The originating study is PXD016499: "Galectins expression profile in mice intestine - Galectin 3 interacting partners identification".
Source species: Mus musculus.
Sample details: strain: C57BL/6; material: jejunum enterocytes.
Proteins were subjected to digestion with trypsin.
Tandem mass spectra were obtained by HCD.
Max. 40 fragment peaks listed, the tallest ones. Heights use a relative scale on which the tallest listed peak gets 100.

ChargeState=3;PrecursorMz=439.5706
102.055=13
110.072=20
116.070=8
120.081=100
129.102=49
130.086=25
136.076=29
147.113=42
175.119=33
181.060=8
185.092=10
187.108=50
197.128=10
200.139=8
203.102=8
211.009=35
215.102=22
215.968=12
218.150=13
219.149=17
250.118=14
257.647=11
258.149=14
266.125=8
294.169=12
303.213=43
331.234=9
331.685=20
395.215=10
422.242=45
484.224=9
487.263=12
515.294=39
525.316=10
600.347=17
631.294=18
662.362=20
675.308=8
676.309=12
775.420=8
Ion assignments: 102.055 imm(E), 110.072 imm(H), 120.081 imm(F), 129.102 y1-H2O, 130.086 y1-NH3, 147.113 y1, 200.139 y2-H2O, 218.150 y2, 294.169 b2, 331.234 y3, 395.215 b3, 775.420 y7
Peptide: RHTFSEEVLAK
Estimated probability: 0.99
Molecular formula: C58H93N17O18 | Calculated mass: 1315.6884 Da | Bonds covered: 6 of 10 | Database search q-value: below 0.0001 | Taxon: Mus musculus | Measured neutral mass: 1315.690 Da | Residues the ladder does not order: R1-H2, S5-V8